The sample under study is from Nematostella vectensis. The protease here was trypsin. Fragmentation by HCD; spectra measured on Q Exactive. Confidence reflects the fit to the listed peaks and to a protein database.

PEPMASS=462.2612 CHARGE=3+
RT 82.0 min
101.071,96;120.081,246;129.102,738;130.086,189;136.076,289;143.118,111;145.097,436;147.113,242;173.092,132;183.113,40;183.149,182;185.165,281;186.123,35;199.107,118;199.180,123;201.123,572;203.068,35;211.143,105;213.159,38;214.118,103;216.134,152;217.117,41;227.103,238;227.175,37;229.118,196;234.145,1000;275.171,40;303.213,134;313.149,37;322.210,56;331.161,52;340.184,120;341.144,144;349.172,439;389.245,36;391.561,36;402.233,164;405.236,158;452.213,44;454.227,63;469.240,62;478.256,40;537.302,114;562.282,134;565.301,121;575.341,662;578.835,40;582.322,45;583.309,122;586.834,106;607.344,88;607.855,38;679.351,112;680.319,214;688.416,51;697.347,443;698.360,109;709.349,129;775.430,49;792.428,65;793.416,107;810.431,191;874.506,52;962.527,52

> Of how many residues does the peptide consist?
The peptide is 12 residues long.

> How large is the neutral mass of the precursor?
The expression (m/z − 1.00728) × 3 evaluates to 1383.762 Da.

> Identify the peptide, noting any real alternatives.
DLKPENILLDSK
Estimated probability: 99%

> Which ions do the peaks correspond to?
147.113 [y_1] | 234.145 [y_2] | 349.172 [y_3] | 575.341 [y_5] | 688.416 [y_6] | 578.835 [y_10^2] | 229.118 [b_2] | 583.309 [b_5] | 697.347 [b_6] | 810.431 [b_7] | 129.102 [y_1-H2O] | 130.086 [y_1-NH3] | 216.134 [y_2-H2O] | 217.117 [y_2-NH3] | 331.161 [y_3-H2O] | 340.184 [b_3-NH3] | 565.301 [b_5-H2O] | 679.351 [b_6-H2O] | 680.319 [b_6-NH3] | 792.428 [b_7-H2O] | 793.416 [b_7-NH3] | 201.123 [a_2] | 199.107 [internal PE-CO] | 199.180 [internal IL-CO] | 203.068 [internal DS] | 227.103 [internal PE] | 227.175 [internal IL] | 341.144 [internal PEN] | 454.227 [internal PENI] | 469.240 [internal KPEN]

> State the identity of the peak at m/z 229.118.
The ion b_2 accounts for m/z 229.118: the first 2 residues (DL), charge 1+.

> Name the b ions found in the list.
b2, b5, b6 and b7.